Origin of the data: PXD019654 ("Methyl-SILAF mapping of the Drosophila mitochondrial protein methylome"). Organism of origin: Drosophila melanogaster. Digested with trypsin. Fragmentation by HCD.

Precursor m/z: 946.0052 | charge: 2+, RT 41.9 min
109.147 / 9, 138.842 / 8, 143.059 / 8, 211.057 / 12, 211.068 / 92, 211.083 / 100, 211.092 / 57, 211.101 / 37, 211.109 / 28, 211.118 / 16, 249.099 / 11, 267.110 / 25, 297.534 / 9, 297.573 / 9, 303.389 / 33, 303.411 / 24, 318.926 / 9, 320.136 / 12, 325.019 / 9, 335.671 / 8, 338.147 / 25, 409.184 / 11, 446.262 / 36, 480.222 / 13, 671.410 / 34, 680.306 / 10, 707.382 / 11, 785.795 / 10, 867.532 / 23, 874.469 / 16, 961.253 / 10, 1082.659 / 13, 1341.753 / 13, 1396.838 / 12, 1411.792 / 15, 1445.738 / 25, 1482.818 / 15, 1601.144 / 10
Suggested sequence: EHAAAAEESKPVPKPTTK - 99%
Mods: none
Molecular formula: C82H135N23O28
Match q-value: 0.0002
Protein: D.melanogaster coding region cloned by GAL4 enhancer trap line (Chchd3, Q24269)
Location: 45-62
Species: Drosophila melanogaster
Stretches of unproven order: E1-H2, A6-E7, S9-K10, P11-V12, P13-K14, P15-K18
Fragment assignments: y4+ (446.262), y6+ (671.410), y8+ (867.532), y10+ (1082.659), y13+ (1411.792), y14+ (1482.818), b2+ (267.110), b3+ (338.147), b4+ (409.184), b5+ (480.222), b7+ (680.306), b14+ (1445.738), b2-H2O+ (249.099), b3-H2O+ (320.136)